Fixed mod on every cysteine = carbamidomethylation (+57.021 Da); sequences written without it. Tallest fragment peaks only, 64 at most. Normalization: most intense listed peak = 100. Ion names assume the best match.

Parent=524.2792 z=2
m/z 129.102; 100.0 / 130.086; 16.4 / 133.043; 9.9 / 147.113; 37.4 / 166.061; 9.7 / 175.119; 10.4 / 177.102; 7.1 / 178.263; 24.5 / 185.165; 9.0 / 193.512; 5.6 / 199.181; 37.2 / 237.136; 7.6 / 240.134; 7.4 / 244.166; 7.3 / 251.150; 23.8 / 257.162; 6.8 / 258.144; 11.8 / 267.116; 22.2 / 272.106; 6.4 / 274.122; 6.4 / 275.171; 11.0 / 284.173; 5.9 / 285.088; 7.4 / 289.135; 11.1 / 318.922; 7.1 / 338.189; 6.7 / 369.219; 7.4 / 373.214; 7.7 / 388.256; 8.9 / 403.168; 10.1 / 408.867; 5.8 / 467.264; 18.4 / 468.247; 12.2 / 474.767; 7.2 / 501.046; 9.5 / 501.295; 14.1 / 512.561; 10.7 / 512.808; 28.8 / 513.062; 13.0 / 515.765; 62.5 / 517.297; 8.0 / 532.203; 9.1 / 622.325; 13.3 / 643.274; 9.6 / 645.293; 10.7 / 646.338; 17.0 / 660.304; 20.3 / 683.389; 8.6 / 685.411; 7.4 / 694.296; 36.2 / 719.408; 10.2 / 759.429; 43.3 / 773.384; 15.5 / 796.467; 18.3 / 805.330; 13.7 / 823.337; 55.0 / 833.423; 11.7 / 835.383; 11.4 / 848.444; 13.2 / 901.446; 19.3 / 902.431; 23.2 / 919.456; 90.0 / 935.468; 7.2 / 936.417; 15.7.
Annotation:
m/z 147.113: y1 +K
m/z 275.171: y2 +Q
m/z 388.256: y3 +L
m/z 517.297: y4 +E
m/z 646.338: y5 +E
m/z 759.429: y6 +L
m/z 919.456: y7 +C
m/z 289.135: b2 +KC
m/z 660.304: b5 +LEE
m/z 773.384: b6 +L
m/z 901.446: b7 +Q
m/z 129.102: y1-H2O
m/z 130.086: y1-NH3
m/z 257.162: y2-H2O
m/z 258.144: y2-NH3
m/z 902.431: y7-NH3
m/z 272.106: b2-NH3
m/z 643.274: b5-NH3
m/z 515.765: parent-NH3^2
m/z 403.168: internal CLE
m/z 133.043: imm C(cam)
Rank 1: KCLEELQK [99%]
Modifications: only the fixed ones | Calculated monoisotopic mass: 1046.5430 Da | Backbone bonds with an ion: 7 of 7 | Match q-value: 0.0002 | Stretches of unproven order: none

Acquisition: Source organism: Mus musculus. Sample details: material: testis; time: 4 weeks postnatal; extract: 80S ribosome (monosome) proteins. The enzyme used for digestion was trypsin. Tandem mass spectra were obtained on Orbitrap Fusion Lumos by means of HCD fragmentation.